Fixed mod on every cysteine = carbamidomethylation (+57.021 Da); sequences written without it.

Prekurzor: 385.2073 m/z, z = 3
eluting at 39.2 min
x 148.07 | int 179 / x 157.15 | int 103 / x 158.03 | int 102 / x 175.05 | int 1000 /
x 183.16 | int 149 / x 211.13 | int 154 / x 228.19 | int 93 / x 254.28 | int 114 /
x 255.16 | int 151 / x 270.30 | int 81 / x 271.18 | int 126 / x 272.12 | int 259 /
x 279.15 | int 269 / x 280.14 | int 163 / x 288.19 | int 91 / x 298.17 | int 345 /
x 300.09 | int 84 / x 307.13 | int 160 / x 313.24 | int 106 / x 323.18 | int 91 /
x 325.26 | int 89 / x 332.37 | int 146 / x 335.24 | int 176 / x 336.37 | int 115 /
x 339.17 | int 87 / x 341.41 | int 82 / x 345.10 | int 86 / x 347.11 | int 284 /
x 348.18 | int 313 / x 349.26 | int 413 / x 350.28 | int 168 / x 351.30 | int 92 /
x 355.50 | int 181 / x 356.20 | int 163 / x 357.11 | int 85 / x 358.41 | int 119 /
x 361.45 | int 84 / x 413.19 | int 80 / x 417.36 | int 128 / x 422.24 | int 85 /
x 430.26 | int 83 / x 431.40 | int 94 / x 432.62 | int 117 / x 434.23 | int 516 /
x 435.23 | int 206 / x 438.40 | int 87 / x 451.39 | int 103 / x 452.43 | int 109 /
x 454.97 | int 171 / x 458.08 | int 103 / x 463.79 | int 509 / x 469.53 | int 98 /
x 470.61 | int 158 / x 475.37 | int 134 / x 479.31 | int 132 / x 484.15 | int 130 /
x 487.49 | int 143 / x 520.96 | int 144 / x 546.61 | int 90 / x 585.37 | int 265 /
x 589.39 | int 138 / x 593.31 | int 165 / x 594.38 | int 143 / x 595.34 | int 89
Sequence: (fo)-KASEPAGGPRR
Probability correct: 0.85
Runners-up: something else (0.15)
Calculated mass: 1152.6000 Da | Precursor mass error: +0.1 ppm | Intensity explained: 20% | Backbone bonds with an ion: 4 of 10 | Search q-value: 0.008 | Observed mass: 1152.600 Da
What each peak is: [(175.05, "y1"), (463.79, "y9(2+)"), (228.19, "b2"), (271.18, "b5(2+)"), (335.24, "b7(2+)"), (157.15, "b1 or y1-H2O"), (307.13, "y6(2+) or b6(2+)")]

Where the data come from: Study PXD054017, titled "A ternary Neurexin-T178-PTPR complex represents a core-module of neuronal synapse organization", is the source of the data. Species listed for the study: Mus musculus and Rattus norvegicus. Recorded for this sample: material: brain membrane fraction; treatment: affinity purification with anti-GBRG2; method: Orbitrap Elite, CID top10. Peptides were produced with trypsin as the protease. Fragments were measured at unit resolution, so match them within 0.5 m/z.